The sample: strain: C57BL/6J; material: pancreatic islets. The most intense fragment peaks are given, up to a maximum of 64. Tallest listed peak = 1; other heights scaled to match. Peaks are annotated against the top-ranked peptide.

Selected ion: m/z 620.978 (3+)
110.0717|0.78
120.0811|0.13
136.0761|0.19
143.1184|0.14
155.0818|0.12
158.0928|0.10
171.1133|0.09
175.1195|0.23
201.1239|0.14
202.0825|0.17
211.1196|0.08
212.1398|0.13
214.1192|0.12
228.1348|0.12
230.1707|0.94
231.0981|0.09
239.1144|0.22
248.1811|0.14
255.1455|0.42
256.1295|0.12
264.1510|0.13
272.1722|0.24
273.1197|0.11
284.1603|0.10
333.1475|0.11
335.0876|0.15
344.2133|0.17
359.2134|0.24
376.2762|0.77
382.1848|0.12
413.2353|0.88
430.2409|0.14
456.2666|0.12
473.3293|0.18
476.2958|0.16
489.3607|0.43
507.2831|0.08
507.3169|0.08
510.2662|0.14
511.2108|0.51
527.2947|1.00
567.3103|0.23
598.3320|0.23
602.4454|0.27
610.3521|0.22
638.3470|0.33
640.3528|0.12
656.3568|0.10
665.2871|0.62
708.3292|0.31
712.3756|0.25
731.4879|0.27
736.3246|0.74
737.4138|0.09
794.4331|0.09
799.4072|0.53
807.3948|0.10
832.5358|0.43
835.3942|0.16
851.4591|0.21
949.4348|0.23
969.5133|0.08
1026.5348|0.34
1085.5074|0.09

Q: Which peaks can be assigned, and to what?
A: 175.1195 [y1 +R] | 272.1722 [y2 +P] | 430.2409 [y4 +GT] | 527.2947 [y5 +P] | 264.1510 [y5^2] | 598.3320 [y6 +A] | 712.3756 [y7 +N] | 799.4072 [y8 +S] | 969.5133 [y10 +GL] | 1026.5348 [y11 +G] | 344.2133 [b1 +(+229.16)-N] | 511.2108 [b2 +S(+79.97)] | 665.2871 [b4 +PG] | 736.3246 [b5 +A] | 835.3942 [b6 +V] | 949.4348 [b8 +GG] | 158.0928 [y1-NH3] | 255.1455 [y2-NH3] | 510.2662 [y5-NH3] | 413.2353 [b2-H3PO4] | 567.3103 [b4-H3PO4] | 638.3470 [b5-H3PO4] | 737.4138 [b6-H3PO4] | 794.4331 [b7-H3PO4] | 851.4591 [b8-H3PO4] | 708.3292 [a5] | 807.3948 [a6] | 143.1184 [AV-CO internal] | 155.0818 [PG internal] | 171.1133 [AV internal] | 201.1239 [LS internal] | 202.0825 [SN internal] | 214.1192 [VGG internal] | 228.1348 [GAV internal] | 256.1295 [PGT internal] | 273.1197 [SNA internal] | 230.1707 [whole tag]

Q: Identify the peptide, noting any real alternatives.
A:
* (+229.16)-NS(+79.97)PGAVGGLSNAPGTPR (very high, 99%)

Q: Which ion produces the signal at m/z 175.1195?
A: You are looking at y1 at m/z 175.1195, which corresponds to the last residue (R), charge 1+.

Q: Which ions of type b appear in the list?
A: b1, b2, b4, b5, b6 and b8.

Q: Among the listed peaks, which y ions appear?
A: y1, y2, y4, y5, y6, y7, y8, y10 and y11.